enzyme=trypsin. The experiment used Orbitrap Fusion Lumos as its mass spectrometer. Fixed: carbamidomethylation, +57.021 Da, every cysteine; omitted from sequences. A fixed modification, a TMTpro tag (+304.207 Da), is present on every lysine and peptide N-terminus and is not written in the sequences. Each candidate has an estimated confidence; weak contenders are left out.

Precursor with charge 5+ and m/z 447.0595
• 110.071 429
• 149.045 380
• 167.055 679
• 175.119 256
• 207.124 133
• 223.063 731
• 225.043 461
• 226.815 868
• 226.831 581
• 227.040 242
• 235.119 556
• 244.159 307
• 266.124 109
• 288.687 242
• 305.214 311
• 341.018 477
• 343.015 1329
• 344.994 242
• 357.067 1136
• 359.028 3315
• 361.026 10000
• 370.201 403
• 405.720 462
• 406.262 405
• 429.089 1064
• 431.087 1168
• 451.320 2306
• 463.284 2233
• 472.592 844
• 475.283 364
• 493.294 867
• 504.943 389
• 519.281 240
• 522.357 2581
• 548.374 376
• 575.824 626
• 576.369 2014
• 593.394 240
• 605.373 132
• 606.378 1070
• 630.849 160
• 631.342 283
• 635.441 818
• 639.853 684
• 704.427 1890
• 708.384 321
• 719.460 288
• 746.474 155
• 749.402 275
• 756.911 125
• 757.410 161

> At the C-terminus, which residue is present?
Arginine (R).

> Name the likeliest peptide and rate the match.
TSLIPHQLNIAHDVGRR, probability 99%

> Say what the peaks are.
110.071 -> H immonium, 175.119 -> y1, 244.159 -> y4++, 305.214 -> whole tag, 370.201 -> y6++, 405.720 -> y7++, 406.262 -> b1, 472.592 -> y12+++, 475.283 -> b2-H2O, 493.294 -> b2, 504.943 -> y13+++, 519.281 -> y9++, 575.824 -> y10++, 606.378 -> b3, 630.849 -> y11-H2O++, 631.342 -> y11-NH3++, 639.853 -> y11++, 708.384 -> y12++, 719.460 -> b4, 756.911 -> y13++, 757.410 -> y13++ M+1

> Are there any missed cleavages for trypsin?
1, located after R16.

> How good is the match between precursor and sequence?
With a calculated m/z of 447.0597, the error comes to -0.4 ppm.

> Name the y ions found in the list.
y1, y4, y6, y7, y9, y10, y11, y12 and y13.